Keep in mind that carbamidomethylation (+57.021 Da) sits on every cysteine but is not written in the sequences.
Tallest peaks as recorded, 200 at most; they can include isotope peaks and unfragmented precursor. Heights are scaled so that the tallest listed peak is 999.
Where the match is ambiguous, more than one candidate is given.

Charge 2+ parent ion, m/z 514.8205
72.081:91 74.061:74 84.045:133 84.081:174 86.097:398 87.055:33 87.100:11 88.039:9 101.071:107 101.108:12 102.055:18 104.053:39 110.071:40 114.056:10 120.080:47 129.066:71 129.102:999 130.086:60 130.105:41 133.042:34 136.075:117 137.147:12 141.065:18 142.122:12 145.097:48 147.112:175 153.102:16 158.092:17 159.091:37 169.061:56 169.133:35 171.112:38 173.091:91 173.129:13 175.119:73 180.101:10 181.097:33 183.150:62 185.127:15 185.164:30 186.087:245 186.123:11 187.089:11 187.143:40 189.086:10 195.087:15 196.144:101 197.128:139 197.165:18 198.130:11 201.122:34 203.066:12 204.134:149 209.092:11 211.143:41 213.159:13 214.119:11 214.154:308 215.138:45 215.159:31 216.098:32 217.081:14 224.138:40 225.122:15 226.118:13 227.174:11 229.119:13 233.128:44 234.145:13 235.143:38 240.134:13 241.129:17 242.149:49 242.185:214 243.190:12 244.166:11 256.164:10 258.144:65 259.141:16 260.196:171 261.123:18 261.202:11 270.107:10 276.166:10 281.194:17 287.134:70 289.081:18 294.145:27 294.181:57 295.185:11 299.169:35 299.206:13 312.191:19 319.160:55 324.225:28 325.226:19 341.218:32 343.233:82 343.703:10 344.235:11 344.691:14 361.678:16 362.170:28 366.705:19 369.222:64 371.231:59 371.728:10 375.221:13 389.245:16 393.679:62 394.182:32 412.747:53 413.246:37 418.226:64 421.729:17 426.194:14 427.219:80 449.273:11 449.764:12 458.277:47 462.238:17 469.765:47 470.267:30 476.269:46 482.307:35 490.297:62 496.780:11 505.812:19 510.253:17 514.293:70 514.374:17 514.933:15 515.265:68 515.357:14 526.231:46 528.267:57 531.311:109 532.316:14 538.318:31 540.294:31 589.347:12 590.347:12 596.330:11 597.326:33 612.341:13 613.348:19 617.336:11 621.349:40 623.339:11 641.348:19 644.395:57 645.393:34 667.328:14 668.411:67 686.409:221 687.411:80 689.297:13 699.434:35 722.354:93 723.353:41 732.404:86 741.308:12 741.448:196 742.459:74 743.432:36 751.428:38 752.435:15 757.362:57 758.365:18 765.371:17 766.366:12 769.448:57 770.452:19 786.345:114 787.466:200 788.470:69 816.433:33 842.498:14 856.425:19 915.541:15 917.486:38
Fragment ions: [(147.112, "y1 +K"), (260.196, "y2 +I"), (375.221, "y3 +D"), (476.269, "y4 +T"), (589.347, "y5 +L"), (686.409, "y6 +P"), (343.703, "y6++"), (787.466, "y7 +T"), (915.541, "y8 +K"), (458.277, "y8++"), (242.185, "b2 +IK"), (343.233, "b3 +T"), (769.448, "b7"), (129.102, "y1-H2O"), (130.086, "y1-NH3"), (449.273, "y8-H2O++"), (449.764, "y8-NH3++"), (751.428, "b7-H2O"), (741.448, "a7"), (505.812, "prec-H2O++"), (294.181, "TPL-H2O internal"), (312.191, "TPL internal"), (427.219, "PLTD internal"), (74.061, "imm(T)"), (84.081, "imm(K-NH3)"), (86.097, "imm(L/I)"), (88.039, "imm(D)"), (101.108, "imm(K)"), (87.100, "imm(L/I) 13C"), (130.105, "y1-H2O 13C"), (243.190, "b2 13C"), (261.202, "y2 13C"), (295.185, "TPL-H2O internal 13C"), (344.235, "b3 13C"), (687.411, "y6 13C"), (752.435, "b7-H2O 13C"), (770.452, "b7 13C"), (788.470, "y7 13C")]
Proposed peptide: IKTPLTDIK (near certain)
Formula: C47H85N11O14
Theoretical neutral mass: 1027.6277 Da
Matched intensity: 40%
Backbone bonds with an ion: 8 of 8
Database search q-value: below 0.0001

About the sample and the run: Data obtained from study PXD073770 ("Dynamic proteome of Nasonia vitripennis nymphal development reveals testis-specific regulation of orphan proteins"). Material from Nasonia vitripennis was analysed. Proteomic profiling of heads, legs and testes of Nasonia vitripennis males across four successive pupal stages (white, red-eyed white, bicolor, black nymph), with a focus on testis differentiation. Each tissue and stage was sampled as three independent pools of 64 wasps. Proteins were proteolysed with trypsin. The experiment used Q Exactive HF as its mass spectrometer.